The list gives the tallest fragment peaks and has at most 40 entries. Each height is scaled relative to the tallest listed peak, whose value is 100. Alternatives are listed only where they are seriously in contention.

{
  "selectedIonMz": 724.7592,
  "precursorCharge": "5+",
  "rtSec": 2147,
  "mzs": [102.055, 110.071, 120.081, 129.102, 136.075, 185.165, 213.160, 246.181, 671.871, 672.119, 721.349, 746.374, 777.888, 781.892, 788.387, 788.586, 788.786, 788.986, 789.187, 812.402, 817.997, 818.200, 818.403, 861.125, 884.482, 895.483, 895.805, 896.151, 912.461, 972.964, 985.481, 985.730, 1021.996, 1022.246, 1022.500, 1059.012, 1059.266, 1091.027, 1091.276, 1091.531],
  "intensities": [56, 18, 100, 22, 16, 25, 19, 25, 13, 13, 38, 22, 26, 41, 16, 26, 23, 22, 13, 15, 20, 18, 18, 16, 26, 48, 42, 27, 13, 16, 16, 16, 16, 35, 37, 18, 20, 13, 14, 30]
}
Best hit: HAERAKYAGEEQALFENLAETLGYHANKTAMR
Match confidence: low
Measured neutral mass: 3618.760 Da
Annotated peaks: immonium E 102.055, immonium H 110.071, immonium F 120.081, immonium Y 136.075, b(13)²⁺ 721.349, y(13)²⁺ 746.374, b(14)²⁺ 777.888, y(14)²⁺ 781.892, b(17)²⁺ 972.964

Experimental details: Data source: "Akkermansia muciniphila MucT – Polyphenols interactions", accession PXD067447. The specimen is from Akkermansia muciniphila ATCC BAA-835. Recorded for this sample: strain: MucT (ATCC BAA-835); material: cells; medium: basal medium; treatment: vehicle control; time: 21 h. The digestion used trypsin. How were the spectra acquired? On Orbitrap Exploris 480, using HCD.